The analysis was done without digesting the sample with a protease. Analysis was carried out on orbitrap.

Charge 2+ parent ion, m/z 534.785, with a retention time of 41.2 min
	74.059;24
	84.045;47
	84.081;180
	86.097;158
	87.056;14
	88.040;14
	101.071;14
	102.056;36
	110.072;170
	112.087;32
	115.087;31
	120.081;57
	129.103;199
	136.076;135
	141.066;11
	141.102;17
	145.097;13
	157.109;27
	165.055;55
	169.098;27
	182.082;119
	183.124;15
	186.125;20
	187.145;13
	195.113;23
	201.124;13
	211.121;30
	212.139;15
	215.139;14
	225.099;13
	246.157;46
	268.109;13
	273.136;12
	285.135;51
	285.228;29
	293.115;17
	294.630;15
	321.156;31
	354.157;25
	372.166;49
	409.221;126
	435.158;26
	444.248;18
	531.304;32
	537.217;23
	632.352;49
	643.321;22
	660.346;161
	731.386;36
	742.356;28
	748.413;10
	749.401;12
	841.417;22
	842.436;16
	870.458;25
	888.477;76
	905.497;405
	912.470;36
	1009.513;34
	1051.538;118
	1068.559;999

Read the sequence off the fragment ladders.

Precursor: m/z 534.785; charge: 2+; neutral mass: 1067.555 Da.

y series, C-terminal residue first, counted from water plus a proton (19.018):
y1 182.082: +163.064 = Y
y3 409.221: +227.139 = possibly A + R, or L/I + N, or Q + V (order not shown)
y(n) 742.356: +333.135 = possibly F + W (order not shown)
y(n) 841.417: +99.061 = V
y(n) 912.470: +71.053 = A
Mass difference, last y ion to MH+: 156.09 = R

b series | from N-terminus | start H+ (1.007):
b(n) 531.304: +530.297 = an open gap
b(n) 660.346: +129.042 = E
b(n) 731.386: +71.040 = A
From the last b ion to the whole peptide (MH+ - H2O): 319.17 = possibly R + Y (order not shown)

b 531.304 plus y 742.356 differs from the neutral mass plus two protons by 204.09 = possibly F + G (order not shown)
b 731.386 plus y 182.082 differs from the neutral mass plus two protons by 156.10 = R

So far the sequence reads RAV[204.09 Da]EARY, with masses in place of the unread parts.

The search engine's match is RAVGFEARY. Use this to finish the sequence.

Gap 204.09 -> GF (204.090)
Calculated mass 1067.551 Da; observed 1067.555 Da.

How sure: firm, 99%
Explained peaks: y(1) at 182.08, y(3) at 409.22, y(6) at 742.36, y(7) at 841.42, y(8) at 912.47, b(5) at 531.30, b(6) at 660.35, b(7) at 731.39, b(8)(2+) at 444.25, y(2)-NH3 at 321.16, b(2)-NH3 at 211.12, b(6)-NH3 at 643.32, b(8)-NH3 at 870.46, a(6) at 632.35, prec at 1068.56, E-H2O immonium at 84.05, E immonium at 102.06, R-NH3 immonium at 112.09, F immonium at 120.08, Y immonium at 136.08